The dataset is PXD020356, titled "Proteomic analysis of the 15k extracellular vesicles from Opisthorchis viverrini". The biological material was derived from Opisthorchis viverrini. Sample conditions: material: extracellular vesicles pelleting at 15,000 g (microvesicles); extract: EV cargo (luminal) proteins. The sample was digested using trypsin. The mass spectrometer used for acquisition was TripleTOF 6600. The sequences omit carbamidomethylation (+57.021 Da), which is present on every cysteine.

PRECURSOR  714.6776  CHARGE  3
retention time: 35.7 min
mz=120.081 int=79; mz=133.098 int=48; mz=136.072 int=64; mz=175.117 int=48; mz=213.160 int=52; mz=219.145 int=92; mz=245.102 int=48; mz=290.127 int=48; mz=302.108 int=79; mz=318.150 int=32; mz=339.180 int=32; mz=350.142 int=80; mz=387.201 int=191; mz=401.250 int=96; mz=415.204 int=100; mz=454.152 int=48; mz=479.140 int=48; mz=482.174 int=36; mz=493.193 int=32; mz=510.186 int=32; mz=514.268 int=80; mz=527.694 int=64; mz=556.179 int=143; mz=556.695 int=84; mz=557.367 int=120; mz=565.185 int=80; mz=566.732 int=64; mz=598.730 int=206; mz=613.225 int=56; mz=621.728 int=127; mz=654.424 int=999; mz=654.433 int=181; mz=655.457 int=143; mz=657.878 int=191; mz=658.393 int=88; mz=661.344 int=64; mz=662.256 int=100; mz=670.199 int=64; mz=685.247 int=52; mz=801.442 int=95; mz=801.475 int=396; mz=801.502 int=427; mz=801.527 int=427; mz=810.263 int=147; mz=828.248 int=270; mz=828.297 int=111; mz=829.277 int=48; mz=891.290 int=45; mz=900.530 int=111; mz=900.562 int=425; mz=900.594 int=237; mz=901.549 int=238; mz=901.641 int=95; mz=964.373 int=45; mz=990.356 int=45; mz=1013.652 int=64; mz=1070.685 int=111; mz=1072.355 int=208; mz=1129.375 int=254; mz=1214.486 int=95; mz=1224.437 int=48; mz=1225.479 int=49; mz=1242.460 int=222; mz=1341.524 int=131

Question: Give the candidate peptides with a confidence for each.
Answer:
#1 YGECCGTPM(+15.99)GIVFPGLVLR - 99%

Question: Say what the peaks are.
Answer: 120.08 is imm(F), 175.12 is y1, 318.15 is int(M(+15.99)GI), 401.25 is y7 2+, 415.20 is int(PM(+15.99)GI), 479.14 is int(CCGT), 514.27 is int(PM(+15.99)GIV), 557.37 is y5, 654.43 is y6, 657.88 is y12 2+, 670.20 is b5, 801.50 is y7, 810.26 is b7-H2O, 900.56 is y8, 1013.65 is y9, 1070.69 is y10, 1072.36 is b9, 1129.38 is b10, 1224.44 is b11-H2O, 1242.46 is b11, 1341.52 is b12

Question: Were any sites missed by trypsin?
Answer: There are none.

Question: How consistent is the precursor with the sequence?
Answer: Theoretical m/z = 714.6775, thus error = +0.1 ppm.

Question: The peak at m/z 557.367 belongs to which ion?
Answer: The peak at m/z 557.367 is y5: the last 5 residues (GLVLR), charge 1+.

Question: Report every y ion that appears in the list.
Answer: y1, y5, y6, y7, y8, y9, y10 and y12.